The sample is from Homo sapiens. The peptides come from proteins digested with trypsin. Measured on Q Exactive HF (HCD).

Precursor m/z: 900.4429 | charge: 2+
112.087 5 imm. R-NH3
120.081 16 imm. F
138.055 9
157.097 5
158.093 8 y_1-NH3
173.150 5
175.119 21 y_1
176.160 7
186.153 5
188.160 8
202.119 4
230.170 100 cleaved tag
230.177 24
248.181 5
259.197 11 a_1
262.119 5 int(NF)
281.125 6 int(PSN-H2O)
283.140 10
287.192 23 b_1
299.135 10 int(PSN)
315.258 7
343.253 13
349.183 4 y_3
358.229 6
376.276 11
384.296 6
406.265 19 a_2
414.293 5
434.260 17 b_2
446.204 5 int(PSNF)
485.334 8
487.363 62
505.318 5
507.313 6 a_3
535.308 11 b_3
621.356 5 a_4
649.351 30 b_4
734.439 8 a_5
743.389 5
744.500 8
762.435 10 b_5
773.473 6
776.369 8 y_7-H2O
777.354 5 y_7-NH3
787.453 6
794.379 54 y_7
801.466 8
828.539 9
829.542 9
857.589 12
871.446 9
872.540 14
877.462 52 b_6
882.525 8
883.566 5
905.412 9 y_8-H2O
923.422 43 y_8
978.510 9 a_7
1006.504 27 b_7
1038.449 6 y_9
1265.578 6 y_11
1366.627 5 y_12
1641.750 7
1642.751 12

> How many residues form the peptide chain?
The peptide is 14 residues long.

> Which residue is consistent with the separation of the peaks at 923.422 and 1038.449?
The match is aspartate (D): gap 115.027, residue mass 115.027.

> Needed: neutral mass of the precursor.
1798.871 Da, found by subtracting 1.00728 from the m/z and multiplying the difference by 2.

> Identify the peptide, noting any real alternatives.
(+229.16)-GFTNLDEPSNFSSR (prob. 0.99)

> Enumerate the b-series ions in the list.
b1, b2, b3, b4, b5, b6 and b7.

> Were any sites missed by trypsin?
Zero.

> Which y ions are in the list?
y1, y3, y7, y8, y9, y11 and y12.

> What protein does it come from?
[F-actin]-monooxygenase MICAL2 (MICAL2, O94851), residues 682 to 695.